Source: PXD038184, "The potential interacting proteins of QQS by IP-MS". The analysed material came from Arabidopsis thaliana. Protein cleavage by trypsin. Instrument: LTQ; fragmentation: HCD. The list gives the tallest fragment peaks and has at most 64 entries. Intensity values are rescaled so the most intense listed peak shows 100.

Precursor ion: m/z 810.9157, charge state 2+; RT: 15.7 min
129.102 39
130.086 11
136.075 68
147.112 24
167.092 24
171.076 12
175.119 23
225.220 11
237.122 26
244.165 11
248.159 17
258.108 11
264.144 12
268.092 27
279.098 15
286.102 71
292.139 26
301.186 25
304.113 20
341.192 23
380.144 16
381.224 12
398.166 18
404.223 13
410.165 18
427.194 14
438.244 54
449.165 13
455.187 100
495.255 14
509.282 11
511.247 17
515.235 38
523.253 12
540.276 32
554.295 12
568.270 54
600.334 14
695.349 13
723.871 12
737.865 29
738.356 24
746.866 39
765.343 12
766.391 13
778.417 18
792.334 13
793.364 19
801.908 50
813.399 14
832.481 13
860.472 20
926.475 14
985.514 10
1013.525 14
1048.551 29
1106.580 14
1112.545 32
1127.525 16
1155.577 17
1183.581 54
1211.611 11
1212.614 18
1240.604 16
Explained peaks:
b11	1183.581
y3	438.244
parent-H2O^2	801.908
y1-H2O	129.102
b4	515.235
b10	1112.545
b13^2	737.865
y1	147.112
y2	341.192
b8	926.475
b7	813.399
y6	695.349
y1-NH3	130.086
internal GEA	258.108
y4	509.282
Putative IDs:
1) RGWDAQVLGEAPH[Carbamidomethyl]K - probable
Calculated mass: 1619.8168 Da; Mass error: +0.0 ppm; Intensity explained: 28%; Bond coverage: 7 of 13; Precursor neutral mass: 1619.817 Da; Residues whose order the peaks leave open: R1-D4, A5-V7, G9-E10